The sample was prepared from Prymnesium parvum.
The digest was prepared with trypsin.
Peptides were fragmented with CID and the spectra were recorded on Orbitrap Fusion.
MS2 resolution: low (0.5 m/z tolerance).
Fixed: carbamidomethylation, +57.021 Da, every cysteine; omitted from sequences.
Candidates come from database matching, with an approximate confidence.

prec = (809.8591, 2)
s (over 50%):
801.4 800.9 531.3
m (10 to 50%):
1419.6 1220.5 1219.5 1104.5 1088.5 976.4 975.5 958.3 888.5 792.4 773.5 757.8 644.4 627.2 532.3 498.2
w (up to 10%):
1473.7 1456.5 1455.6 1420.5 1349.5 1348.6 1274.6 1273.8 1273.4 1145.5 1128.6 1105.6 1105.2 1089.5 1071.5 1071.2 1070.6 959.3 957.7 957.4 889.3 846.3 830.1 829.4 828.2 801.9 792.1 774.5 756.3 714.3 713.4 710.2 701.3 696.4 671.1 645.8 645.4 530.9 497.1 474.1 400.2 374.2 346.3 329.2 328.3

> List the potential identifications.
QAAEDESDELGQQAK
P(correct): 99%

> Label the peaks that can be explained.
346.3 y3 | 474.1 y4 | 531.3 y5 | 644.4 y6 | 773.5 y7 | 888.5 y8 | 975.5 y9 | 1104.5 y10 | 1219.5 y11 | 1348.6 y12 | 1419.6 y13 | 400.2 b4 | 846.3 b8 | 1088.5 b10 | 1145.5 b11 | 328.3 y3-18 | 329.2 y3-17 | 1473.7 y14-17 | 498.2 b5-17 | 627.2 b6-17 | 713.4 b7-18 | 714.3 b7-17 | 828.2 b8-18 | 829.4 b8-17 | 957.4 b9-18 | 958.3 b9-17 | 1071.5 b10-17 | 1128.6 b11-17 | 1455.6 b14-17 | 800.9 parent-18(2+) | 532.3 y5 iso1 | 645.4 y6 iso1 | 774.5 y7 iso1 | 959.3 b9-17 iso1 | 976.4 y9 iso1 | 1089.5 b10 iso1 | 1220.5 y11 iso1 | 1420.5 y13 iso1